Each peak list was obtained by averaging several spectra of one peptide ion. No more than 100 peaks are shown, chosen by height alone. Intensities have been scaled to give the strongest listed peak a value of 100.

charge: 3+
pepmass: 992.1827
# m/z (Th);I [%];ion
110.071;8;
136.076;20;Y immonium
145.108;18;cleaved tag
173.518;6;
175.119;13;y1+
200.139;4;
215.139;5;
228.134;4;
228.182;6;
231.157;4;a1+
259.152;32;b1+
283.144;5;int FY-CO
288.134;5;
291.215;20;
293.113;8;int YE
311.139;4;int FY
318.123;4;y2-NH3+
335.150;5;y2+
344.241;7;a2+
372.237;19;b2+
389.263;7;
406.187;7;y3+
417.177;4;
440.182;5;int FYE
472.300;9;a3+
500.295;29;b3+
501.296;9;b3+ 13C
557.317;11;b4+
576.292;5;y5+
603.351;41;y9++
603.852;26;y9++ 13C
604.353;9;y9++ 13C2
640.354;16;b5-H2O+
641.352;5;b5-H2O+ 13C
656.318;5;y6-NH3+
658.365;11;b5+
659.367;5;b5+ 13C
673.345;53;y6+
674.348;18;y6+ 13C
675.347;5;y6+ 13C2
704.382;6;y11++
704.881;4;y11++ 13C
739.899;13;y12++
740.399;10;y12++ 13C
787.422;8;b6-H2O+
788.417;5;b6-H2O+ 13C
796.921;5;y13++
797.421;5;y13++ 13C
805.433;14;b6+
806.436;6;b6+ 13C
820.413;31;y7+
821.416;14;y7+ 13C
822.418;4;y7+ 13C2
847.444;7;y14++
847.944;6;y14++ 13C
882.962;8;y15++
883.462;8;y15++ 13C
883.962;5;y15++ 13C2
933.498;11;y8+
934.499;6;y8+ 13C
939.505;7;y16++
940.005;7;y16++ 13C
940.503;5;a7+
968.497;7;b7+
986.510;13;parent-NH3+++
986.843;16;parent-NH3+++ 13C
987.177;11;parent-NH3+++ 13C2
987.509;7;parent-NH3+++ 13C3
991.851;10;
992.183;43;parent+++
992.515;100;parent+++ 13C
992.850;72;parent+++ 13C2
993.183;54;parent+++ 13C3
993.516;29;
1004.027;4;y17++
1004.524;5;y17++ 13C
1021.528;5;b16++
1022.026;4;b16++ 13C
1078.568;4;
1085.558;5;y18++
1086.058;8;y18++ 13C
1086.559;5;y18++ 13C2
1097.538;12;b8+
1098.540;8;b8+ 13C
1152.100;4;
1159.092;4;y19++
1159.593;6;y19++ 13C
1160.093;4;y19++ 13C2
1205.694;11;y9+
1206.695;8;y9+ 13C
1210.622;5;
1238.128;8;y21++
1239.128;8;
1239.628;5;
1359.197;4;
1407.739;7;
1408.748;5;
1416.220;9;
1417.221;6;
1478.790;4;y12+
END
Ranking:
1. (+144.10)-NLQGTFYEIATNASDK(+144.10)IFPGLAC(+57.02)R (near certain)
Mods: an iTRAQ 4-plex tag on the N-terminus, an iTRAQ 4-plex tag on K16 and carbamidomethylation on C23

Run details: Sampled organism(s): Plasmodium falciparum. Fragmentation mode: HCD.